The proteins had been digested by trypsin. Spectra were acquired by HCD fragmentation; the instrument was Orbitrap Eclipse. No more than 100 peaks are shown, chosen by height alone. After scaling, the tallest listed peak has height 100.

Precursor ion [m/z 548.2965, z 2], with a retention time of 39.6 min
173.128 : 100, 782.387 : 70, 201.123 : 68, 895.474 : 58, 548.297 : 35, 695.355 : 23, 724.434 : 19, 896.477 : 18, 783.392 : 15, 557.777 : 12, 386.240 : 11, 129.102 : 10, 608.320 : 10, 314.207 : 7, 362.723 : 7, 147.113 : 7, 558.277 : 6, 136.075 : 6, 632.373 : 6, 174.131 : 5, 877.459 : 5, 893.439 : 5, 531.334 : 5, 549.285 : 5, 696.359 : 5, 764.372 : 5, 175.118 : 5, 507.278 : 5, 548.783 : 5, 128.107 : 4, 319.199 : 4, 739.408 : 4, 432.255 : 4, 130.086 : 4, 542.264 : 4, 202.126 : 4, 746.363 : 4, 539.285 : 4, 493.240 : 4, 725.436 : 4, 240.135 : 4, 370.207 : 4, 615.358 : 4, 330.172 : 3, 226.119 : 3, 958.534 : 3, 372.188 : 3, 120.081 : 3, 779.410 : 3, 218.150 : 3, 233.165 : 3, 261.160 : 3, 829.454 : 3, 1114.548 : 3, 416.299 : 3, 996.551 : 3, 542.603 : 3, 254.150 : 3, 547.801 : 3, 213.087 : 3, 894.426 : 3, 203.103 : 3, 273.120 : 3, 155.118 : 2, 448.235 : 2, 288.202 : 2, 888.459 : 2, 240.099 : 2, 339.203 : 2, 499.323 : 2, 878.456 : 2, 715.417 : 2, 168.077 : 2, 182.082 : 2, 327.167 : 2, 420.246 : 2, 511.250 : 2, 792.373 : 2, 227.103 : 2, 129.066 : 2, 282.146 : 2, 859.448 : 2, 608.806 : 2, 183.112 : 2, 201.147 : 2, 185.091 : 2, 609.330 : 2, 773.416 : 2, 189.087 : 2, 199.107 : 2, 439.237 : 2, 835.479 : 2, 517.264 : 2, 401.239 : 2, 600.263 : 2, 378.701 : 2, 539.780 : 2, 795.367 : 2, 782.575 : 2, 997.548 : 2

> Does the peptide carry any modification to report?
No, nothing to report.

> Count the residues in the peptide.
A total of 11 residues.

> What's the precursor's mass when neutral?
1094.578 Da, from (m/z − 1.00728) × 2.

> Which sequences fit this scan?
SLLSSTSTTAK
Conf.: confident, 99%

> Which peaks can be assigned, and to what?
129.102 → y1-H2O
130.086 → y1-NH3
147.113 → y1
173.128 → a2
174.131 → a2 iso1
183.112 → b2-H2O
185.091 → internal-TT-H2O
189.087 → internal-ST
201.123 → b2
202.126 → b2 iso1
203.103 → internal-TT
218.150 → y2
314.207 → b3
319.199 → y3
401.239 → b4
420.246 → y4
439.237 → y9-H2O^2
448.235 → y9^2
507.278 → y5
548.297 → precursor^2
608.320 → y6
695.355 → y7
696.359 → y7 iso1
764.372 → y8-H2O
782.387 → y8
783.392 → y8 iso1
877.459 → y9-H2O
878.456 → y9-H2O iso1
895.474 → y9
896.477 → y9 iso1

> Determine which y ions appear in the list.
y1, y2, y3, y4, y5, y6, y7, y8 and y9.

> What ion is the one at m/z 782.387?
You are looking at y8 at m/z 782.387, which corresponds to the last 8 residues (SSTSTTAK), charge 1+.